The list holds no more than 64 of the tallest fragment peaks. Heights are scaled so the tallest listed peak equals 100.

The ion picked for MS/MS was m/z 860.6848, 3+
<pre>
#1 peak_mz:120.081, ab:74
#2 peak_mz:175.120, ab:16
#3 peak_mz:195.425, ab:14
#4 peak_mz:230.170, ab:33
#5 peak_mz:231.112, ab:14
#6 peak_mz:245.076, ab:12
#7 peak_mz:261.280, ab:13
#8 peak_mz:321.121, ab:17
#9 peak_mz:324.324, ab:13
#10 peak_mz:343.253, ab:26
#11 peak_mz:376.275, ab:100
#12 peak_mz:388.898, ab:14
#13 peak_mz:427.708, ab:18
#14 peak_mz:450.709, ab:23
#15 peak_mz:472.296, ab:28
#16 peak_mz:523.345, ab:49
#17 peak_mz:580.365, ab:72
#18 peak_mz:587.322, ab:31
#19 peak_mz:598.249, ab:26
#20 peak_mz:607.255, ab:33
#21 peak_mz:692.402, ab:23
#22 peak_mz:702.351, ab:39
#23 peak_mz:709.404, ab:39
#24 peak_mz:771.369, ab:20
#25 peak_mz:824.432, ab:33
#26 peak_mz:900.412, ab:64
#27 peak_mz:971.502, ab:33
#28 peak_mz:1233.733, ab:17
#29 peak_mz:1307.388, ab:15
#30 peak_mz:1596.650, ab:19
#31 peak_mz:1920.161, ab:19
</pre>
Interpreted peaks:
y1	376.275
y2	523.345
y3	580.365
y4	709.404
y5	824.432
y6	971.502
b1	343.253
b2	472.296
b3	587.322
b4	702.351
b5-H3PO4	771.369
b6-H3PO4	900.412
internal ED	245.076
immonium F	120.081
whole tag	230.170
Possible identities:
1) [+229.1629]-LEDDS[+79.9663]EES[+79.9663]DAEFDEGFK[+229.1629] [0.99]
Error: +1.6 ppm | Bonds covered: 10 of 16 | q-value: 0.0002 | Source protein: DNA excision repair protein ERCC-6 (ERCC6, Q03468) | Observed mass: 2579.033 Da | Stretches of unproven order: S5-E11

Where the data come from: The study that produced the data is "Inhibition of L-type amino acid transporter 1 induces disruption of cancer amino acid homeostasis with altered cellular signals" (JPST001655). Sample species: Homo sapiens. Proteins were proteolysed with trypsin. Analysis was carried out on Q Exactive.